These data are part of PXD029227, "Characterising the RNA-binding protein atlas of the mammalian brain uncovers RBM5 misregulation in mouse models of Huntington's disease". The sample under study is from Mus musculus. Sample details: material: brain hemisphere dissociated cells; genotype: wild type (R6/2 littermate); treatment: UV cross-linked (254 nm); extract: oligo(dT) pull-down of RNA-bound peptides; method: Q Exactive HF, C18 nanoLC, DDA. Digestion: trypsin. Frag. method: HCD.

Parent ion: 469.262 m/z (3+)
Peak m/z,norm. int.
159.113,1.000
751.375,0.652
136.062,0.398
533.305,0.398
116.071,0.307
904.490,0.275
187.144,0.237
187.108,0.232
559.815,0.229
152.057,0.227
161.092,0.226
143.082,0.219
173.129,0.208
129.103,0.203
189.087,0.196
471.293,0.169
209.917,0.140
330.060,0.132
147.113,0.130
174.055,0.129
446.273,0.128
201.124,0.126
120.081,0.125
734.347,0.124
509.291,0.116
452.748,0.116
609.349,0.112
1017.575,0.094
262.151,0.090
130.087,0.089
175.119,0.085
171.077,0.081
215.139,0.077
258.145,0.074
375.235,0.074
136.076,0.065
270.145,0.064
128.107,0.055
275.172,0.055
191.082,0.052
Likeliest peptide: STVTLSW[Dioxidation]KPVQK [highly likely, 90%]
Modifications: dioxidation on W7; Monoisotopic mass: 1404.7613 Da; Bond coverage: 7 of 11; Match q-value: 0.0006; Species: Mus musculus
Assigned peaks:
* 129.103 = y1-H2O
* 130.087 = y1-NH3
* 147.113 = y1
* 161.092 = a2
* 171.077 = b2-H2O
* 189.087 = b2
* 258.145 = y2-NH3
* 270.145 = b3-H2O
* 275.172 = y2
* 452.748 = y7²⁺
* 471.293 = y4
* 509.291 = y8²⁺
* 559.815 = y9²⁺
* 609.349 = y10²⁺
* 904.490 = y7
* 1017.575 = y8